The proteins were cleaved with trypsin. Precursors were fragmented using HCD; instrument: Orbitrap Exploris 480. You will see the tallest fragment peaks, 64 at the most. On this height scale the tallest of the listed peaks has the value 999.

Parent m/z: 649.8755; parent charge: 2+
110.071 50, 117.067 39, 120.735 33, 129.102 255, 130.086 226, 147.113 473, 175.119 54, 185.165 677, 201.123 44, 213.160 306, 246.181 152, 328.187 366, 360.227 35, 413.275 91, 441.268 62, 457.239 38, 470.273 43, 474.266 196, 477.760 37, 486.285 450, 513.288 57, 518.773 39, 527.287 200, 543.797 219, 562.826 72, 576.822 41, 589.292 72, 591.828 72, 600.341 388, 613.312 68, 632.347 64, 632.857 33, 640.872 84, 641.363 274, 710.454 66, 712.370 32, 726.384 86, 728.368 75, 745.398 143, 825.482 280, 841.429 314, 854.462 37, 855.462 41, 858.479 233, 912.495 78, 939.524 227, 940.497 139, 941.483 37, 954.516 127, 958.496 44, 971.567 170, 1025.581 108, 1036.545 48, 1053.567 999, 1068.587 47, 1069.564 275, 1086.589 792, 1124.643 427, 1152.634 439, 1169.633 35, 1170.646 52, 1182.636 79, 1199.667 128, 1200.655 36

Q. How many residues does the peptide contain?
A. It has 11 residues.

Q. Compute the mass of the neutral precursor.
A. By the relation M = (m/z − 1.00728) × 2, M is 1297.736 Da.

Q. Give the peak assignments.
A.
147.113,y1 +K
246.181,y2 +V
360.227,y3 +N
474.266,y4 +N
589.292,y5 +D
745.398,y6 +R
858.479,y7 +L
971.567,y8 +I
486.285,y8++
1086.589,y9 +D
543.797,y9++
1199.667,y10 +L
600.341,y10++
213.160,b2 +VL
328.187,b3 +D
441.268,b4 +I
710.454,b6 +LR
825.482,b7 +D
939.524,b8 +N
1053.567,b9 +N
527.287,b9++
1152.634,b10 +V
576.822,b10++
129.102,y1-H2O
130.086,y1-NH3
457.239,y4-NH3
728.368,y6-NH3
1068.587,y9-H2O
1069.564,y9-NH3
1182.636,y10-NH3
591.828,y10-NH3++
1036.545,b9-NH3
518.773,b9-NH3++
185.165,a2
413.275,a4
1124.643,a10
640.872,prec-H2O++
641.363,prec-NH3++

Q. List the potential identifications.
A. VLDILRDNNVK (high)

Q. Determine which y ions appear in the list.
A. y1, y2, y3, y4, y5, y6, y7, y8, y9 and y10.